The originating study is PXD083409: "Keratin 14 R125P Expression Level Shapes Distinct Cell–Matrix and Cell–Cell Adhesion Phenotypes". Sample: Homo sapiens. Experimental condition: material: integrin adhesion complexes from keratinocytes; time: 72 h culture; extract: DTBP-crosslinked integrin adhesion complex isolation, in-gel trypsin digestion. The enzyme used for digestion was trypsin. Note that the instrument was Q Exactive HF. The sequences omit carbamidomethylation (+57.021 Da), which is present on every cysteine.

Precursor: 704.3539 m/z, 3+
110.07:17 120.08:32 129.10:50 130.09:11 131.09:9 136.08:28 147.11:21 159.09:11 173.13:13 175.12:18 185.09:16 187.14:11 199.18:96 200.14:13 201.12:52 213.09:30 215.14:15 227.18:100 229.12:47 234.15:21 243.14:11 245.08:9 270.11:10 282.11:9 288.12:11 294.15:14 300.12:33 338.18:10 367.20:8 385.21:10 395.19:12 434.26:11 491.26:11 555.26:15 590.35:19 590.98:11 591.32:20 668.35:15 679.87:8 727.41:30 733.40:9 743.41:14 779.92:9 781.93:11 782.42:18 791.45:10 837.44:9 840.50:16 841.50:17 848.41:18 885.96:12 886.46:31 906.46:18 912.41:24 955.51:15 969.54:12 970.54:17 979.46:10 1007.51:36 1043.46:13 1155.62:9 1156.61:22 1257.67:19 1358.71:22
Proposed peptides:
1. VELEAKVDALMDEINFM(ox)K: 90%
Chemical formula: C92H151N21O31S2; Precursor error: +3.4 ppm; Bonds covered: 8 of 17; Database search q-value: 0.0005; Taxon: Homo sapiens; Order not fixed by the main ion series: V1-E2, L3-A9, D12-E13, N15-F16
Annotated peaks: 120.08 (immonium F), 129.10 (y1-H2O), 130.09 (y1-NH3), 147.11 (y1), 201.12 (a2), 229.12 (b2), 294.15 (y2), 491.26 (y4-CH4SO), 555.26 (y4), 591.32 (b11-H2O++), 668.35 (y5), 848.41 (y7-CH4SO), 912.41 (y7), 955.51 (b9), 979.46 (y8-CH4SO), 1043.46 (y8)